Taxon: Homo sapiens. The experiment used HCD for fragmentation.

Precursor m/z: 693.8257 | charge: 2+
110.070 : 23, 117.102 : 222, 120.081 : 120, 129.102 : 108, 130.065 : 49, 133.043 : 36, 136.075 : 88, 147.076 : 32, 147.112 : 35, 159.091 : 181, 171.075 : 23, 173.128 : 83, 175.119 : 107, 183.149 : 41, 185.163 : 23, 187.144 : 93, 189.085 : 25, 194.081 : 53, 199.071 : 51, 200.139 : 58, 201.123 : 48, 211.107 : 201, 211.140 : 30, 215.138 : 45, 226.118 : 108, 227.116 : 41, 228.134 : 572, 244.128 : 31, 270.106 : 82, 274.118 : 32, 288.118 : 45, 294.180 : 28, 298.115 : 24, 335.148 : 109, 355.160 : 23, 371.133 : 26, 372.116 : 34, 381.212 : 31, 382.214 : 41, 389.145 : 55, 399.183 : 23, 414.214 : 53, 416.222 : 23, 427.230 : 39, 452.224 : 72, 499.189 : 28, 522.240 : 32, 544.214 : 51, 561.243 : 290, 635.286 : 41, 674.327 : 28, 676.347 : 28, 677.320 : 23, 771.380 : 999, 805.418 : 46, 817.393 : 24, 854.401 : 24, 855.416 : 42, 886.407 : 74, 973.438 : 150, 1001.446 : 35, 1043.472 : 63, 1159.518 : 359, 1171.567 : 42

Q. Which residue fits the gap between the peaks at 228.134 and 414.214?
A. For a gap of 186.080, the match is tryptophan (W), with residue mass 186.079.

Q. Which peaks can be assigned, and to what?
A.
175.119 y1
335.148 y2
561.243 y4
674.327 y5
771.380 y6
886.407 y7
973.438 y8
1159.518 y9
228.134 b2
414.214 b3
544.214 y4-17
635.286 y10-18^2+
211.107 b2-17
200.139 a2
274.118 int. WS
371.133 int. WSD-18
389.145 int. WSD
133.043 imm C(cam)
159.091 imm W

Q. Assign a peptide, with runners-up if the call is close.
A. VQWSDPLPEC(+57.02)R
Estimated confidence: 0.99

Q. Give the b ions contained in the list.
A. b2 and b3.

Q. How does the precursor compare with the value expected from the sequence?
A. The m/z calculates to 693.8272, so the error is -2.1 ppm.